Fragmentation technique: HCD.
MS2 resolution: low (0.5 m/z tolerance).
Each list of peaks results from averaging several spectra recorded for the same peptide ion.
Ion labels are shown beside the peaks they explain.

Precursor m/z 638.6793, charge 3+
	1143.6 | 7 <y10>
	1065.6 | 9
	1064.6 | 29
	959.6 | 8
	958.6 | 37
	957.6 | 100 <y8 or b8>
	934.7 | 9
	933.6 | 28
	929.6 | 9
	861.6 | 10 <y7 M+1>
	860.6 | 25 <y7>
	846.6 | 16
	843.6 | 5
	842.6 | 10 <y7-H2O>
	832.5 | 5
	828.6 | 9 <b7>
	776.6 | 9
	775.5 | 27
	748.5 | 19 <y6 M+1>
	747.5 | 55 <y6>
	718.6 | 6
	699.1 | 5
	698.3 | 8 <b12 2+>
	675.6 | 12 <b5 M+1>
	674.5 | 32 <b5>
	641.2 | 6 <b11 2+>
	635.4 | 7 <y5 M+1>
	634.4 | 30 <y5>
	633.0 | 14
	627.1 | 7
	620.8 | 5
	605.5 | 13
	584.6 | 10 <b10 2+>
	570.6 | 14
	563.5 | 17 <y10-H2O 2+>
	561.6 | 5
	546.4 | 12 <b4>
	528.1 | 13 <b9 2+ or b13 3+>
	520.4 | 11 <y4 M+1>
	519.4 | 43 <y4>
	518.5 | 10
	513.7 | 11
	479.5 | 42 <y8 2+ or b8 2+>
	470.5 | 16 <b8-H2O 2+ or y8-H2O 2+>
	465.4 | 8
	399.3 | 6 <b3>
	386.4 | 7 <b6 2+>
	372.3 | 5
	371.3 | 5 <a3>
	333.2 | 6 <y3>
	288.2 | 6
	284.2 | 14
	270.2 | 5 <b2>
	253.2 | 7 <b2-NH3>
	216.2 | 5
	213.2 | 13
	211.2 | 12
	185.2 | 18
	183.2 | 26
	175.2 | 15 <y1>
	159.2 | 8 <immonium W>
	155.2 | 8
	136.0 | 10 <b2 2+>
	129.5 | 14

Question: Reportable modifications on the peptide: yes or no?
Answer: The answer is no.

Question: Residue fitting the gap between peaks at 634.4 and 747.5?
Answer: Delta = 113.1; match: leucine or isoleucine (L/I) (residue mass 113.1).

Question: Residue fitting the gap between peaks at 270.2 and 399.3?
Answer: The distance between the peaks is 129.1, which fits the residue mass of glutamate (E), 129.0.

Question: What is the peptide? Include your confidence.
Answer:
1) LREFKPGEPILDWSAR (0.99)

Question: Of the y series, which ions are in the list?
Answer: y1, y3, y4, y5, y6, y7 and y10.

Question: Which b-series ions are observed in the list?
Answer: b2, b3, b4, b5, b6, b7, b10, b11 and b12.

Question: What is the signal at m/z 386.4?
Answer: The peak at m/z 386.4 comes from b6 2+, that is, the first 6 residues (LREFKP), charge 2+.